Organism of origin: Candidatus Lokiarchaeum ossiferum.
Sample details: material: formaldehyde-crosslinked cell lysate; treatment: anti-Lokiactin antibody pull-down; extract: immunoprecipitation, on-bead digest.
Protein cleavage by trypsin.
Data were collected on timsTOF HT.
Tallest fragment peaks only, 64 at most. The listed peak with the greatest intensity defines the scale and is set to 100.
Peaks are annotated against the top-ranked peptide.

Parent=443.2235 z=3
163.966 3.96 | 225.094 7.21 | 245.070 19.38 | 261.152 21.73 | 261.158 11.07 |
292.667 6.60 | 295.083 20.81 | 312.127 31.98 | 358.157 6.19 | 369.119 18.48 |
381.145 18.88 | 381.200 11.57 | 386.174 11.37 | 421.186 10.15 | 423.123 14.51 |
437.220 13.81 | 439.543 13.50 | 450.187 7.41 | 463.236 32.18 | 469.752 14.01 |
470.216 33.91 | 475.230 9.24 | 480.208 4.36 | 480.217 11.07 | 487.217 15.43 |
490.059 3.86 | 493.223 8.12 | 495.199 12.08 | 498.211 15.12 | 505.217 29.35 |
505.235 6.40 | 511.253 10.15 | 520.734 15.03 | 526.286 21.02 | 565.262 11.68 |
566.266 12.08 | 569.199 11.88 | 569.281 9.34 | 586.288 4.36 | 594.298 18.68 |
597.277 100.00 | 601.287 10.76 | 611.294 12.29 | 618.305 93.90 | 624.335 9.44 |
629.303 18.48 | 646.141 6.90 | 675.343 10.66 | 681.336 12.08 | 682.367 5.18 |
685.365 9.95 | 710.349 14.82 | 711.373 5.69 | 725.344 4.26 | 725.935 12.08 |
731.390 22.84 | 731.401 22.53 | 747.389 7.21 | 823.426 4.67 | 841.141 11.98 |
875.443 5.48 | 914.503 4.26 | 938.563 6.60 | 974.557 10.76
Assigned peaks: 261.158 y2 +NK, 505.217 y4 +DE, 618.305 y5 +L, 731.390 y6 +L, 225.094 b2 +SH, 312.127 b3 +S, 498.211 b4 +W, 597.277 b5 +V, 710.349 b6 +L, 823.426 b7 +L, 487.217 y4-H2O, 601.287 y5-NH3, 480.208 b4-H2O, 569.281 a5, 682.367 a6, 437.220 precursor-H2O+++, 358.157 LDE internal
Rank 1: SHSWVLLDENK
P(correct): 99%
Molecular formula: C59H90N16O19; Calculated mass: 1326.6568 Da; Explained intensity: 40%; Source protein: glycogen phosphorylase (NEF87_001504, A0ABY6HNY2); Species: Candidatus Lokiarchaeum; Observed mass: 1326.649 Da; Residues the ladder does not order: S1-H2, D8-E9, N10-K11